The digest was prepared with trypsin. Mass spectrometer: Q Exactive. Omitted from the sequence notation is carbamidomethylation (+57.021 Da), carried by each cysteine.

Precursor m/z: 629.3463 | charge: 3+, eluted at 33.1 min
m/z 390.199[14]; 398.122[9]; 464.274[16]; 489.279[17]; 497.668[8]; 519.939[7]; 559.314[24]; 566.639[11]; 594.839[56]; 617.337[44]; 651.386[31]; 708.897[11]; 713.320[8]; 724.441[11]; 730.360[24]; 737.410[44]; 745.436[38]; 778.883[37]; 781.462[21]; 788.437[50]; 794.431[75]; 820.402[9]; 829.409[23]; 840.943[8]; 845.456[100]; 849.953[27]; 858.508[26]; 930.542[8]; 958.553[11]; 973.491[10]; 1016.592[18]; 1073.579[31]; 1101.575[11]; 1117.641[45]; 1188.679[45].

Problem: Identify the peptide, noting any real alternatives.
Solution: GLQNGDIATSAIKQVASGR, very high, 99%

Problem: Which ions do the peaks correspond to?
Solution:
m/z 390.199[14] ?; 398.122[9] ?; 464.274[16] ?; 489.279[17] y5; 497.668[8] ?; 519.939[7] ?; 559.314[24] ?; 566.639[11] ?; 594.839[56] y12++; 617.337[44] y6; 651.386[31] y13++; 708.897[11] y14++; 713.320[8] ?; 724.441[11] ?; 730.360[24] ?; 737.410[44] y15++; 745.436[38] y7; 778.883[37] ?; 781.462[21] ?; 788.437[50] ?; 794.431[75] y16++; 820.402[9] ?; 829.409[23] ?; 840.943[8] ?; 845.456[100] ?; 849.953[27] y17-NH3++; 858.508[26] ?; 930.542[8] ?; 958.553[11] ?; 973.491[10] ?; 1016.592[18] y10; 1073.579[31] ?; 1101.575[11] ?; 1117.641[45] y11; 1188.679[45] y12.

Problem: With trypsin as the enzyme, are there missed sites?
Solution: The sequence shows 1: after K13.

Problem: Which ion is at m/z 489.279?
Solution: The peak at m/z 489.279 is y5: the last 5 residues (VASGR), charge 1+.

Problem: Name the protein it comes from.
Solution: Ferredoxin-dependent glutamate synthase 1, chloroplastic/mitochondrial (GLU1, Q9ZNZ7), residues 1031 to 1049 (shared; other genes: 3).